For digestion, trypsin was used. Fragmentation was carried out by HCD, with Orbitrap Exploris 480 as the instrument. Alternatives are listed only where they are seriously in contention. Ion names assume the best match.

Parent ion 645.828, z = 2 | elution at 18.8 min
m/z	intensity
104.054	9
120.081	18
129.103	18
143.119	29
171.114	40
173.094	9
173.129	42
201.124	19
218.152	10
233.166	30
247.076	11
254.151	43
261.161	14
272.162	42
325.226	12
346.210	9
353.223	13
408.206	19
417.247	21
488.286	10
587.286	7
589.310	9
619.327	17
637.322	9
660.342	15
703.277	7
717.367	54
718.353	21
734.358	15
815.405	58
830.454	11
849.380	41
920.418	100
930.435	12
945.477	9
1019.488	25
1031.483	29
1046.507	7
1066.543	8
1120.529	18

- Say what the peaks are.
  104.054 -> imm M | 129.103 -> y1-18 | 143.119 -> a2 | 171.114 -> b2 | 173.094 -> internal AT | 201.124 -> y2-17 | 218.152 -> y2 | 247.076 -> internal DM | 254.151 -> b3-18 | 272.162 -> b3 | 346.210 -> y3 | 353.223 -> b4-18 | 417.247 -> y4 | 488.286 -> y5 | 587.286 -> y12-18^2+ | 619.327 -> y6 | 734.358 -> y7 | 849.380 -> y8 | 920.418 -> y9 | 1019.488 -> y10 | 1120.529 -> y11

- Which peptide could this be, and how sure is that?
  VATVADDMAAQAK
Conf.: high
Alternative assignments: none

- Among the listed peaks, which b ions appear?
  b2 and b3.

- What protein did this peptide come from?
  Branched-chain amino acid ABC transporter substrate-binding protein (C3Y92_19085, A0A4P6HRQ9, Solidesulfovibrio carbinolicus), residues 213 to 225.

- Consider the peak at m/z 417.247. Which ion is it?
  m/z 417.247 is assigned as y4, that is, the last 4 residues (AQAK), charge 1+.

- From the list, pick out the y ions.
  y2, y3, y4, y5, y6, y7, y8, y9, y10 and y11.